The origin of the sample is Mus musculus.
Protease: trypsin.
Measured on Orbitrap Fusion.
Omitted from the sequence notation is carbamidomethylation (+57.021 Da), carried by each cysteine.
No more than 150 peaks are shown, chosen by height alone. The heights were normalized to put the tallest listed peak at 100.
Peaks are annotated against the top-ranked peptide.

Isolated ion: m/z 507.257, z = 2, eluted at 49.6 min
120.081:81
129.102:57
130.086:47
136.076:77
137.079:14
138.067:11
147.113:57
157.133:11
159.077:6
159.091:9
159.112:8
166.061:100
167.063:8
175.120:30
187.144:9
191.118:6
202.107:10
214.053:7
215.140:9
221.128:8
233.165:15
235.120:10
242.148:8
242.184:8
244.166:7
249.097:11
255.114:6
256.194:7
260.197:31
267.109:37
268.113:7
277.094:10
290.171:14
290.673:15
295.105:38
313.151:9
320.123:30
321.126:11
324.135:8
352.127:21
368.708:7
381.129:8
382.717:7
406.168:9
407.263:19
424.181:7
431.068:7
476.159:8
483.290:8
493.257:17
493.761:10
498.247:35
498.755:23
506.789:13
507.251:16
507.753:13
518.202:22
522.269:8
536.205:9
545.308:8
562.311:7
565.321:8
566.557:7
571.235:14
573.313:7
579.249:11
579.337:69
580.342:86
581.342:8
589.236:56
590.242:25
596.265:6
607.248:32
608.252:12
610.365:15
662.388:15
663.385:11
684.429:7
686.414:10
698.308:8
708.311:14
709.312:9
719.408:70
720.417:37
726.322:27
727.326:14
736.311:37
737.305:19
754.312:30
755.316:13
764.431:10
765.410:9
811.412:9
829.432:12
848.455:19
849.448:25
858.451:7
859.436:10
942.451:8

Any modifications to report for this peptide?
Yes, it bears formylation on the N-terminus.

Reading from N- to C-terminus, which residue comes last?
Lysine (K)

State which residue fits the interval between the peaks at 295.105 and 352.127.
A gap of 57.022 fits glycine (G), residue mass 57.021.

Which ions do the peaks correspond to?
  147.113 y(1) +K
  260.197 y(2) +L
  407.263 y(3) +F
  662.388 y(6) +PSA
  719.408 y(7) +G
  848.455 y(8) +E
  166.061 b(1) +(fo)-H
  295.105 b(2) +E
  352.127 b(3) +G
  536.205 b(5) +PS
  607.248 b(6) +A
  754.312 b(7) +F
  129.102 y(1)-H2O
  130.086 y(1)-NH3
  242.184 y(2)-H2O
  277.094 b(2)-H2O
  518.202 b(5)-H2O
  589.236 b(6)-H2O
  736.311 b(7)-H2O
  138.067 a(1)
  267.109 a(2)
  579.249 a(6)
  726.322 a(7)
  498.247 p-H2O++
  159.077 int SA
  313.151 int GPSA
  120.081 immonium F
  167.063 b(1) M+1
  268.113 a(2) M+1
  590.242 b(6)-H2O M+1
  608.252 b(6) M+1
  720.417 y(7) M+1
  727.326 a(7) M+1
  755.316 b(7) M+1

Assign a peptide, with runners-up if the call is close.
(fo)-HEGPSAFLK
Probability: 90%
Could also be: nothing close